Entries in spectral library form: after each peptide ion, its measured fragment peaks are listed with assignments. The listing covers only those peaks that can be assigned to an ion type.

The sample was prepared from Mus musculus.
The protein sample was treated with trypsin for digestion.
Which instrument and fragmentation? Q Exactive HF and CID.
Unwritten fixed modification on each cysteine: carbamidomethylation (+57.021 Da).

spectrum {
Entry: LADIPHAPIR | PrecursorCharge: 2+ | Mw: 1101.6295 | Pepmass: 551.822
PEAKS
300.156: 0.19 b3
345.701: 0.07 y6²⁺
385.256: 0.10 y3
397.209: 0.11 int ADIP
413.235: 0.08 b4
456.293: 0.17 y4
593.353: 0.23 y5
690.409: 1.00 y6
}
Est. probability: 0.99